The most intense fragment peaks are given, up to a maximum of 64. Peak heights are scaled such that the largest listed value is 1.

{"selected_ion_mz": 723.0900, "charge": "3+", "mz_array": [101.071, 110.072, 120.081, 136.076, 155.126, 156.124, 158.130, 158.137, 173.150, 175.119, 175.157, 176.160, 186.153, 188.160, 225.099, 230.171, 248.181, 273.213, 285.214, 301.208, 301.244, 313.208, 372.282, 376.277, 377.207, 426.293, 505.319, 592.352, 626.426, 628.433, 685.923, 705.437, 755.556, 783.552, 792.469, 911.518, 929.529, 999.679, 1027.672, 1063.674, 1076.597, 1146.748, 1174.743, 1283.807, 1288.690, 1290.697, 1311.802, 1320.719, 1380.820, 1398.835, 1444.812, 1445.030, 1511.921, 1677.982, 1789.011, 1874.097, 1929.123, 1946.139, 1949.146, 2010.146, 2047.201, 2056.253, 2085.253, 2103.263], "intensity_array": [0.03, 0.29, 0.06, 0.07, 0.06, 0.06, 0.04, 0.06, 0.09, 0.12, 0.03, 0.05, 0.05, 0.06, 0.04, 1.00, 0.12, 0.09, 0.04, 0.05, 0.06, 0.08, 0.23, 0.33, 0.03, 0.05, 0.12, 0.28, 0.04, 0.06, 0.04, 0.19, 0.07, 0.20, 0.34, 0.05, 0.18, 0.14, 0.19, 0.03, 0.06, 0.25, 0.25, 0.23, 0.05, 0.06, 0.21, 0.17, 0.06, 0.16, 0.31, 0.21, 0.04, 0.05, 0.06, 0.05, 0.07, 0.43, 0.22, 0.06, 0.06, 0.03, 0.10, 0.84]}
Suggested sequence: (tmt)-M(ox)IK(tmt)PFFHSLSEK(tmt) (0.99)
Molecular formula: C93[13C]12H166N19[15N]3O24S; Cleavages seen: 10 of 11; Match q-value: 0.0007; Organism: Homo sapiens; Precursor neutral mass: 2166.248 Da; Order taken from the database: P4-F5
Labelled peaks: 230.171 -> intact tag, 792.469 -> y5, 376.277 -> y1, 1444.812 -> b8-H2O, 110.072 -> H immonium, 592.352 -> y3, 1174.743 -> b6-CH4SO, 1311.802 -> b7-CH4SO, 783.552 -> b3-CH4SO, 705.437 -> y4, 1027.672 -> b5-CH4SO, 929.529 -> y6, 1320.719 -> y9, 1398.835 -> b8-CH4SO, 505.319 -> y2, 120.081 -> F immonium, 1076.597 -> y7, 911.518 -> y6-H2O, 426.293 -> b2-CH4SO, 1677.982 -> y10, 1511.921 -> b9-CH4SO, 377.207 -> b1

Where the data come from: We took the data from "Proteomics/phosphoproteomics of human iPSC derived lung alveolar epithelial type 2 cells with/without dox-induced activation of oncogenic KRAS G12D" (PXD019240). Sample origin: Homo sapiens. The peptides come from proteins digested with trypsin. Instrument | Q Exactive HF-X. Where isotope peaks gave a fragment's charge, it was converted to its singly charged m/z.